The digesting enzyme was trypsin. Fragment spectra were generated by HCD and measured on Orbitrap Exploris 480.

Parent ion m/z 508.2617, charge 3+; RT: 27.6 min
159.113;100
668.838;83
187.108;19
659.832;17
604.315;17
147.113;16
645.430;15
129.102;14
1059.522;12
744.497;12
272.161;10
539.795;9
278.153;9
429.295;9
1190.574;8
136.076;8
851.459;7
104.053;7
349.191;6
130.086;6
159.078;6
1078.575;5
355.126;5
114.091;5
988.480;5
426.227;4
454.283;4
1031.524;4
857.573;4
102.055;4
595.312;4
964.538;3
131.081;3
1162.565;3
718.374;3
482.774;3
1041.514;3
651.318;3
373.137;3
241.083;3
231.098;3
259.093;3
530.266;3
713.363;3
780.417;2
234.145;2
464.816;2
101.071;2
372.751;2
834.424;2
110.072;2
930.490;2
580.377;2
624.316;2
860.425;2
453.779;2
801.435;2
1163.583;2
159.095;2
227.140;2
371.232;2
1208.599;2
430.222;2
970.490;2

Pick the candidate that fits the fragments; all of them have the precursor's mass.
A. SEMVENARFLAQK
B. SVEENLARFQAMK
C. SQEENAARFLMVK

B fits best. How many b and y ions match? 2 for A, 15 for B and 2 for C.

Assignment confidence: confident
Marked peaks: Q immonium at 101.07, E immonium at 102.06, M immonium at 104.05, y1-H2O at 129.10, y1-NH3 at 130.09, y1 at 147.11, a2 at 159.11, b2 at 187.11, int(EE-CO) at 231.10, int(EE-H2O) at 241.08, int(EE) at 259.09, y2 at 278.15, y3 at 349.19, int(EEN-H2O) at 355.13, int(EEN) at 373.14, y7++ at 426.23, y8++ at 482.77, y9++ at 539.80, y10-H2O++ at 595.31, y10++ at 604.32, y5 at 624.32, y11-H2O++ at 659.83, y11++ at 668.84, y12++ at 718.37, y6 at 780.42, y7-NH3 at 834.42, y7 at 851.46, y8 at 964.54, y9 at 1078.58